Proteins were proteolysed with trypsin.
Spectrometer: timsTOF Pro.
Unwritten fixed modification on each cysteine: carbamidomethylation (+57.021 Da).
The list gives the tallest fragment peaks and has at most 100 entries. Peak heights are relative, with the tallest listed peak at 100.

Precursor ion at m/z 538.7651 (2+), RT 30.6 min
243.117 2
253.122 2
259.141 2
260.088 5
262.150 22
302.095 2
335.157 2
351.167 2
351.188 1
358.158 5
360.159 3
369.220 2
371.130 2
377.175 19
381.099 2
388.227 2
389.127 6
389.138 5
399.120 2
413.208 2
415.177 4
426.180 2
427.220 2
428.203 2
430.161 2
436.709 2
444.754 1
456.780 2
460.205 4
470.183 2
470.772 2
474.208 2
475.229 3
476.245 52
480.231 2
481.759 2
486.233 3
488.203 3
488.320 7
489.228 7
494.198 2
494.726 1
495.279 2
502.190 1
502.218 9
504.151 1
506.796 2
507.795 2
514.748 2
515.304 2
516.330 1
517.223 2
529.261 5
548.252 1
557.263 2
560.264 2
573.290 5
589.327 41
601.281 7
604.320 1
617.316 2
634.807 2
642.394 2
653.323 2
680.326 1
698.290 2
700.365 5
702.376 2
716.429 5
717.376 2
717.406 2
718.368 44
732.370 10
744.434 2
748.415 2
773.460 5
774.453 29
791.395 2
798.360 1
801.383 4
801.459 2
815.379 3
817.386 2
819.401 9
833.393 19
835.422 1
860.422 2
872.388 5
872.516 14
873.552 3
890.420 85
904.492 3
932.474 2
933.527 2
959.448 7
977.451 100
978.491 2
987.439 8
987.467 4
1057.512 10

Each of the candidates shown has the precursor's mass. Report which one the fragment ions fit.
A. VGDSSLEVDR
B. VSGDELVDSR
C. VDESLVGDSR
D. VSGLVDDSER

B
Matched b and y ion counts: 3 for A, 12 for B, 5 for C and 4 for D.

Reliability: very high
What each peak is:
977.45 → y9
890.42 → y8
476.25 → y4
718.37 → y6
589.33 → y5
262.15 → y2
377.18 → y3
833.39 → y7
959.45 → y9-H2O
489.23 → y9++
601.28 → b6
389.13 → int(SGDE)
260.09 → int(SGD)
573.29 → a6
358.16 → int(DEL)
700.37 → y6-H2O
460.21 → a5
815.38 → b8
488.20 → b5
470.18 → b5-H2O
302.10 → int(GDE)
480.23 → y9-H2O++
436.71 → y8-H2O++